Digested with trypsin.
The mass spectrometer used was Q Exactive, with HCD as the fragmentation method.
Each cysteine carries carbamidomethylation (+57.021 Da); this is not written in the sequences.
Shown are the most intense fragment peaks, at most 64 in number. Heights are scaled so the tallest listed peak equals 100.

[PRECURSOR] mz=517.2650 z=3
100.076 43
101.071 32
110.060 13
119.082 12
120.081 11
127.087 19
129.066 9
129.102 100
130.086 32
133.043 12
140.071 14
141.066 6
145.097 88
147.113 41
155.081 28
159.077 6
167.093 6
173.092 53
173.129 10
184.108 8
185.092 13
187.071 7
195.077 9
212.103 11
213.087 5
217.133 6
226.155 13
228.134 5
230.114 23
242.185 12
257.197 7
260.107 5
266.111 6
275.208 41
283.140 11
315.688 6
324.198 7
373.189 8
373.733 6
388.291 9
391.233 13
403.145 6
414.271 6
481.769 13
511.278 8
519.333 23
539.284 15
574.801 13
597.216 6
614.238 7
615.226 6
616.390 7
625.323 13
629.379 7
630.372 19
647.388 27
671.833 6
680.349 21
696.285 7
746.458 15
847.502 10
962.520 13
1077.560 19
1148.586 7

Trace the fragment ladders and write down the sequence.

Given a precursor m/z of 517.2650 and a charge of 3+, the neutral mass equals 1548.773 Da.

y-ion series, C-terminus onward, starting at 19.018 (water plus a proton):
y1 147.113: +128.095 = K
y2 275.208: +128.095 = K
y3 388.291: +113.083 = L/I
y4 519.333: +131.042 = M
y5 647.388: +128.055 = Q
y6 746.458: +99.070 = V
y7 847.502: +101.044 = T
y8 962.520: +115.018 = D
y9 1077.560: +115.040 = D
y10 1148.586: +71.026 = A
Last y ion to whole peptide (MH+): 401.19 = a gap of unknown composition

Sequence with mass gaps: <gap 401.19>ADDTVQMLKK. Leu and Ile weigh the same, so both are written L.

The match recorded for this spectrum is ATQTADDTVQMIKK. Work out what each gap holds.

ATQT weighs 401.191, for the gap of 401.19.
Peptide mass: 1548.782 Da (calculated).

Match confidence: 90%
Peak annotations: 101.07 (immonium Q), 129.10 (y1-18), 130.09 (y1-17), 145.10 (a2), 147.11 (y1), 155.08 (b2-18), 159.08 (AD-28 internal), 173.09 (b2), 187.07 (AD internal), 212.10 (TQ-18 internal), 228.13 (VQ internal), 230.11 (TQ internal), 242.19 (IK internal), 257.20 (y2-18), 260.11 (QM internal), 275.21 (y2), 283.14 (b3-18), 315.69 (y5-17^2+), 324.20 (y5^2+), 373.19 (QMI internal), 373.73 (y6^2+), 388.29 (y3), 403.15 (TADD internal), 481.77 (y8^2+), 519.33 (y4), 539.28 (y9^2+), 574.80 (y10^2+), 625.32 (y11^2+), 630.37 (y5-17), 647.39 (y5), 680.35 (y12-18^2+), 746.46 (y6), 847.50 (y7), 962.52 (y8), 1077.56 (y9), 1148.59 (y10)